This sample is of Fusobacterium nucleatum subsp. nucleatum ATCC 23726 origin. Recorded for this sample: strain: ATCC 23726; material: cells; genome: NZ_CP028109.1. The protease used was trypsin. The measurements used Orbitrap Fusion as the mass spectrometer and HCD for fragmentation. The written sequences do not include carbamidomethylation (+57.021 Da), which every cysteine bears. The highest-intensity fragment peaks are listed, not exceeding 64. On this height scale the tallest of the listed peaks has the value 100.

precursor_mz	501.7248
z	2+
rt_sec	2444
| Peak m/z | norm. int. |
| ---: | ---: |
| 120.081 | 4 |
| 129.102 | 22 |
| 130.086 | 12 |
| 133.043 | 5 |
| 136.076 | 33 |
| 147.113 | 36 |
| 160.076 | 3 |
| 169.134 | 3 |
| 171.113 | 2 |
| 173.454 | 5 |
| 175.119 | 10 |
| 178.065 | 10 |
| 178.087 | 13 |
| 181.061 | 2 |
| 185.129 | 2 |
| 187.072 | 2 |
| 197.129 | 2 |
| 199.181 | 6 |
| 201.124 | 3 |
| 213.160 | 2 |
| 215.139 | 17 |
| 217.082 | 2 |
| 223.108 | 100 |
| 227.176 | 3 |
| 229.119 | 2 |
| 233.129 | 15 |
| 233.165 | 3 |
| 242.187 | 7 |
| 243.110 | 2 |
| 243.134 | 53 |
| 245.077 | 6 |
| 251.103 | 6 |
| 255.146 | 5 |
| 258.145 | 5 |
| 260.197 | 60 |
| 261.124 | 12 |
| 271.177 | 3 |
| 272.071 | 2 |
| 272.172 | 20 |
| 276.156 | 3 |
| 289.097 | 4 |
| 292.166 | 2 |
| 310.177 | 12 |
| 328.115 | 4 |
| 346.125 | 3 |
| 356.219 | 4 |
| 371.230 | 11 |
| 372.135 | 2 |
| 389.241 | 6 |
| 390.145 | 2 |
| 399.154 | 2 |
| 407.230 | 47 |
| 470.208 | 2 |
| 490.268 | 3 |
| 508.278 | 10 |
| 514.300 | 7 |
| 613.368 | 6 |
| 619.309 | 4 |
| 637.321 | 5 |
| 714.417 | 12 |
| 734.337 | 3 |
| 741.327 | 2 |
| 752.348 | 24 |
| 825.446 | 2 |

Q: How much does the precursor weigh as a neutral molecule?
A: Computed: 1001.435 Da. Method: (m/z − 1.00728) × 2.

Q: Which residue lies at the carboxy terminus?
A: Lysine, i.e. K.

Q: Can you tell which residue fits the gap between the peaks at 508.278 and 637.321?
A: The gap is 129.043, which matches glutamate (E), residue mass 129.043.

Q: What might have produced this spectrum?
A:
- SYDETPYK 0.99

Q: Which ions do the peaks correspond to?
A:
y1-H2O	129.102
y1-NH3	130.086
immonium Y	136.076
y1	147.113
internal-DE-CO	217.082
a2	223.108
internal-PY-CO	233.129
internal-DE	245.077
b2	251.103
internal-PY	261.124
y2-H2O	292.166
y2	310.177
internal-DET-H2O	328.115
internal-DET	346.125
y3	407.230
y4-H2O	490.268
y4	508.278
y5-H2O	619.309
y5	637.321
y6-H2O	734.337
y6	752.348
Apparently also in the isolation window: CQTVIEPR [z=2] - y1 175.119, y2 272.172, b2 289.097, b3 390.145, y4 514.300, y5 613.368, y6 714.417